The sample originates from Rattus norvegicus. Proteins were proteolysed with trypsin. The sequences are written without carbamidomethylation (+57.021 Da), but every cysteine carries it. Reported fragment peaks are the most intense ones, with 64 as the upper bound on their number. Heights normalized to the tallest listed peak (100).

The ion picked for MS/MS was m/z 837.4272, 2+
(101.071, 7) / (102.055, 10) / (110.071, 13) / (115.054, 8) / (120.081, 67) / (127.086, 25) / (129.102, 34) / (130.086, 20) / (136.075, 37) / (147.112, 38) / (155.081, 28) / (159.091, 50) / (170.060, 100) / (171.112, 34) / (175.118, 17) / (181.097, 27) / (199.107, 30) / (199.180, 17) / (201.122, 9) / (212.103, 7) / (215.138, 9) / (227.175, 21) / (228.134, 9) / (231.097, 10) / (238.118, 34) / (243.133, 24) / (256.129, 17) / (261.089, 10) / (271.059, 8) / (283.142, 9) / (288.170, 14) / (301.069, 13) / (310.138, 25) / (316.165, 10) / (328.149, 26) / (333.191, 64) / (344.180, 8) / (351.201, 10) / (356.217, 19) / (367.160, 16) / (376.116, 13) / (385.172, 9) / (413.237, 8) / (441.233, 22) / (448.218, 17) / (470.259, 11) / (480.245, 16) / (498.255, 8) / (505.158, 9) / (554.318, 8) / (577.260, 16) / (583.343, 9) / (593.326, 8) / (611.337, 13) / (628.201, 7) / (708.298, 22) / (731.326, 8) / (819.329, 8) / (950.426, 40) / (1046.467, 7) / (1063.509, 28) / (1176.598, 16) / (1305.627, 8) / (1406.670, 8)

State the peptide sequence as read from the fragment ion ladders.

Taking the precursor at m/z 837.4272 with its charge of 2+, we get a neutral mass of 1672.840 Da.

The y series is read from the C-terminus and starts from water plus a proton (19.018):
y1 147.112: +128.094 = K
y2 333.191: +186.079 = W
y3 448.218: +115.027 = D
y4 577.260: +129.042 = E
y5 708.298: +131.038 = M
y7 950.426: +242.128 = possibly E + L/I, or K + N (order not shown)
y8 1063.509: +113.083 = L/I
y9 1176.598: +113.089 = L/I
y10 1305.627: +129.029 = E
y11 1406.670: +101.043 = T
Step from the final y ion to the whole peptide (MH+): 267.18 = a gap that this step does not resolve

The b ions, taken from the N-terminus, build up from a proton (1.007):
b2 171.112: +170.105 = possibly A + V, or G + L/I (order not shown)
b 498.255: +327.143 = a gap that this step does not resolve
b 611.337: +113.082 = L/I

From b 171.112, y 1406.670 and the neutral mass: 97.07 = P

Together the steps give <gap 170.105>PTELL<gap 242.128>MEDWK, with each open stretch written as its mass. Mass does not tell L from I, so L stands for either.

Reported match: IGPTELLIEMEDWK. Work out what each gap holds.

Gap 170.105 -> IG (170.106)
Gap 242.128 -> IE (242.127)
The whole peptide comes to 1672.838 Da, against 1672.840 measured.

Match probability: 99%
Assignments:
- 102.055: E immonium
- 129.102: y1-H2O
- 130.086: y1-NH3
- 147.112: y1
- 159.091: W immonium
- 171.112: b2
- 238.118: int GPT-H2O
- 256.129: int GPT
- 310.138: int PTE-H2O
- 316.165: y2-NH3
- 328.149: int PTE
- 333.191: y2
- 344.180: int TEL
- 351.201: b4-H2O
- 356.217: int ELL
- 376.116: int MED
- 385.172: int GPTE
- 441.233: int PTEL
- 448.218: y3
- 470.259: a5
- 480.245: b5-H2O
- 498.255: b5
- 505.158: int EMED
- 554.318: int PTELL
- 577.260: y4
- 583.343: a6
- 593.326: b6-H2O
- 611.337: b6
- 708.298: y5
- 819.329: y6-H2O
- 950.426: y7
- 1063.509: y8
- 1176.598: y9
- 1305.627: y10
- 1406.670: y11